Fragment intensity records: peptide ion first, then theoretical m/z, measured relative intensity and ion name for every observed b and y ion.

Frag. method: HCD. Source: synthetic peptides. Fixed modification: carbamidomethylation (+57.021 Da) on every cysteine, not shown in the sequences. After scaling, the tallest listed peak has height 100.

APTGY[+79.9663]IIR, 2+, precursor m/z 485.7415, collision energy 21
169.097 14 b2
175.119 3 y1
270.145 6 b3
288.203 2 y2
327.166 1 b4
401.287 2 y3
401.697 24 y6^2+
450.223 100 y7^2+
570.196 1 b5
644.317 3 y4
683.280 1 b6
701.338 16 y5
796.364 2 b7
802.386 33 y6
899.439 2 y7

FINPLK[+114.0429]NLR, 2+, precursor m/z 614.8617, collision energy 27
175.119 6 y1
261.160 35 b2
288.203 2 y2
375.203 29 b3
379.238 3 y5^2+
402.246 9 y3
427.764 39 y6^2+
472.255 1 b4
484.785 63 y7^2+
541.327 5 y8^2+
644.384 10 y4
757.468 6 y5
827.477 2 b6
854.521 100 y6
968.564 74 y7
1081.648 1 y8

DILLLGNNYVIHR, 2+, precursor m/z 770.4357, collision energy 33
175.119 14 y1
229.118 66 b2
312.178 16 y2
342.202 91 b3
425.262 14 y3
455.286 28 b4
486.754 4 y8^2+
524.330 7 y4
543.296 9 y9^2+
568.370 3 b5
599.838 8 y10^2+
656.380 6 y11^2+
687.394 6 y5
801.437 8 y6
915.480 13 y7
972.501 100 y8
1016.541 1 b9
1085.585 63 y9
1198.669 26 y10
1311.753 6 y11

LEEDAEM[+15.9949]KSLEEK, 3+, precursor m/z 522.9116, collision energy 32
147.113 31 y1
243.134 61 b2
276.155 38 y2
372.177 2 b3
405.198 12 y3
440.726 11 y7^2+
505.247 6 y8^2+
518.282 8 y4
540.766 32 y9^2+
598.279 34 y10^2+
605.314 33 y5
662.800 100 y11^2+
727.322 75 y12^2+
733.409 18 y6
880.444 11 y7
1009.487 5 y8
1049.446 6 b9
1080.524 4 y9
1195.551 6 y10

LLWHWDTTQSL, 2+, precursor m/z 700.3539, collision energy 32
110.071 11 immonium H
132.102 47 y1
219.134 100 y2
227.175 19 b2
347.193 8 y3
413.255 3 b3
476.737 3 b7^2+
527.261 3 b8^2+
550.314 38 b4
634.807 5 b10^2+
736.393 26 b5
851.420 37 b6
952.468 32 b7
987.453 3 y8
1053.515 24 b8
1173.532 5 y9
1181.574 18 b9
1268.606 5 b10

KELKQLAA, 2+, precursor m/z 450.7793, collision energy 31
161.092 100 y2
258.145 21 b2
314.195 26 b5^2+
371.229 77 b3
406.255 21 b7^2+
530.330 26 y5
627.382 26 b5
643.414 44 y6
740.466 26 b6
772.456 49 y7

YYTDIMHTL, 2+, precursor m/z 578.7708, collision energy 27
132.102 19 y1
233.150 8 y2
327.134 32 b2
370.208 27 y3
428.182 7 b3
501.249 16 y4
614.333 10 y5
729.360 21 y6
830.408 100 y7
993.471 26 y8